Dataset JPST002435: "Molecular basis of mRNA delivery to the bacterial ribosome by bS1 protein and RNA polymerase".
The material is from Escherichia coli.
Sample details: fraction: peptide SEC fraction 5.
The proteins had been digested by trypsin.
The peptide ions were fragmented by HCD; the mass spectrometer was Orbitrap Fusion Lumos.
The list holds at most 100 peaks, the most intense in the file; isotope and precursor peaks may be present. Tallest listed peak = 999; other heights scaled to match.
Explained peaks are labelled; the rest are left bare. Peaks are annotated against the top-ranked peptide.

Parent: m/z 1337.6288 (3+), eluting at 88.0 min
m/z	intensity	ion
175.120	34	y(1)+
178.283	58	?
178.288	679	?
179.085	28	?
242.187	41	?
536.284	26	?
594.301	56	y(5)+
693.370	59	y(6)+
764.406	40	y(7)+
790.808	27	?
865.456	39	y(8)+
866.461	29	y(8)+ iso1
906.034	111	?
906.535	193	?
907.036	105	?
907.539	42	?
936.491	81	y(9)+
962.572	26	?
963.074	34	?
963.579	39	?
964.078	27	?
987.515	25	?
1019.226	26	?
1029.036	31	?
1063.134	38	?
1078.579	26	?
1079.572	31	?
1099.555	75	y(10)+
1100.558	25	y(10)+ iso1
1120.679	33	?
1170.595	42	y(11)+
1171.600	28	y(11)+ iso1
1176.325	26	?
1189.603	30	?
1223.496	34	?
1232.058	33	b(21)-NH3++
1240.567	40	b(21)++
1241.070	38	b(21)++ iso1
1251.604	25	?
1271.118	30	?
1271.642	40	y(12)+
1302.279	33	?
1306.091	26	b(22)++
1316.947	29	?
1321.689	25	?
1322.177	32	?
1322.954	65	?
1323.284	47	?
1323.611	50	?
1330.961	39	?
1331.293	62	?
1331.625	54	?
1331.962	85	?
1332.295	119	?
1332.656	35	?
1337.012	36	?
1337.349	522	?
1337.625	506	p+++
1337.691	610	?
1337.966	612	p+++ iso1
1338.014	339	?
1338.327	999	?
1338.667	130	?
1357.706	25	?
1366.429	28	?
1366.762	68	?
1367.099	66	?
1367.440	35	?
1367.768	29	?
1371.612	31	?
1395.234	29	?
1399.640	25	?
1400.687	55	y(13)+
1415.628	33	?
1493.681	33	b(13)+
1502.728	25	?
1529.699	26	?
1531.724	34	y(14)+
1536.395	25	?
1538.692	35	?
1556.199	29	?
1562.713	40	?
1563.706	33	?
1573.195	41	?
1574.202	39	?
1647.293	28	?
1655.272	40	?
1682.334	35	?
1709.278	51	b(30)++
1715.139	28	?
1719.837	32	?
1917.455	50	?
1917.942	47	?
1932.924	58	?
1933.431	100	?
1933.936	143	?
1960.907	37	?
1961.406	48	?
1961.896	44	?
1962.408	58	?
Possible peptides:
* LDDTSSEFNTQRVEC(+57.02)LELDNLMETAYATAVSANFR, strong
Mods: carbamidomethylation on C15
Theoretical neutral mass: 4009.8310 Da
Mass error: +8.4 ppm
Bond coverage: 12 of 34
Source protein: Succinate dehydrogenase flavoprotein subunit (sdhA, P0AC43)
Species: Escherichia coli
Neutral mass: 4009.865 Da
Order not shown by the fragments: L1-V13, E14-L21, S31-F34